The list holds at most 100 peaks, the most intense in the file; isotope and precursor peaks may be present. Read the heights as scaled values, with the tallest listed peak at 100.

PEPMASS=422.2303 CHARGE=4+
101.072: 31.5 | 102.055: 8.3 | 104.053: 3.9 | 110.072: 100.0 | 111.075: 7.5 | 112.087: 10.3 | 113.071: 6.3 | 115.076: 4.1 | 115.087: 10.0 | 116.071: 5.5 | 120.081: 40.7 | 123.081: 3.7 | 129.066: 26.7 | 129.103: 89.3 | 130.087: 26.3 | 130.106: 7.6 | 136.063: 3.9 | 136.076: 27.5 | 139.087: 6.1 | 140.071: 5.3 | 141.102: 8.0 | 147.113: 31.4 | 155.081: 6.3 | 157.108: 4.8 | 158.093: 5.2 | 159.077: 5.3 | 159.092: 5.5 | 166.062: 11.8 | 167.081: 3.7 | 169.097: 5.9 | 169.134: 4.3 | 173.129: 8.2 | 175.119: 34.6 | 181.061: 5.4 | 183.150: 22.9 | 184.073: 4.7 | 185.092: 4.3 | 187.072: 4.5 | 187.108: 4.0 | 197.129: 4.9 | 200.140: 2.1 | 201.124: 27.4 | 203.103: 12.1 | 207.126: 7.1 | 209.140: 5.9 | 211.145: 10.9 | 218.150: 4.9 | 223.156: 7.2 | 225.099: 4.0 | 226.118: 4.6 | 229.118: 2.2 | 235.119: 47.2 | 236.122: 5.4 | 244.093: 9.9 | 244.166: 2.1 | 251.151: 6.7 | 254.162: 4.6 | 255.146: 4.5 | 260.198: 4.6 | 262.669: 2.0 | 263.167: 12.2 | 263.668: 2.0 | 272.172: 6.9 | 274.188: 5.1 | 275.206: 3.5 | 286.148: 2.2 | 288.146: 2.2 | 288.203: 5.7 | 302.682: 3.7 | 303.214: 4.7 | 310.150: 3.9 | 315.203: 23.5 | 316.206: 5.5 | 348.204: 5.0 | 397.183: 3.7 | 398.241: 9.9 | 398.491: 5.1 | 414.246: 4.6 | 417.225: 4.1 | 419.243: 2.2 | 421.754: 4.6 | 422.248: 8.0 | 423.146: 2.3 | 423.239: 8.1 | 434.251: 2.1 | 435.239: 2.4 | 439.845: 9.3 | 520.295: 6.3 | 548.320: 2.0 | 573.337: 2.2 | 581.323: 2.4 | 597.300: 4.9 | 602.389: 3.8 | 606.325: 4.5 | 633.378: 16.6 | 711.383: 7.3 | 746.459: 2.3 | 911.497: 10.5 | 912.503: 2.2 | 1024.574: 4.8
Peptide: AGADIPHISLSTAHPAK
Chance of being right: 99%
Modified residues: none; Elemental formula: C74H120N22O23; Calculated mass: 1684.8897 Da; Precursor error: +1.4 ppm; Bonds covered: 8 of 16; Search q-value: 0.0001; From protein: Threonine synthase (NCU03425, Q1K5C3); Location: 473-489; Residues the ladder does not order: A1-G2, A3-P6, S9-L10, S11-H14
Assignments: 101.07 (a2); 110.07 (imm. H); 111.08 (imm. H M+1); 129.07 (b2); 129.10 (y1-H2O); 130.09 (y1-NH3); 130.11 (y1-H2O M+1); 147.11 (y1); 200.14 (y2-H2O); 201.12 (y2-NH3); 218.15 (y2); 244.09 (int(GAD)); 310.15 (int(TAH)); 315.20 (y3); 316.21 (y3 M+1); 348.20 (int(IPH)); 397.18 (int(STAH)); 434.25 (y4-H2O); 435.24 (y4-NH3); 548.32 (int(PHISL)); 581.32 (y11²⁺); 711.38 (y7); 911.50 (y9); 912.50 (y9 M+1); 1024.57 (y10)

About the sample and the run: The sample was sourced from Neurospora crassa. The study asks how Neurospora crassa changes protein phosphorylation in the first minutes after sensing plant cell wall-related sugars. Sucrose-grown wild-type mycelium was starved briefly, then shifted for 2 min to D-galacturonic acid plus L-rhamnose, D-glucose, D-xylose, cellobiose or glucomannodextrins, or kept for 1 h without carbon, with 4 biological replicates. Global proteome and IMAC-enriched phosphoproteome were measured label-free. Proteins were cut into peptides with trypsin. Mass spectrometer used: Q Exactive.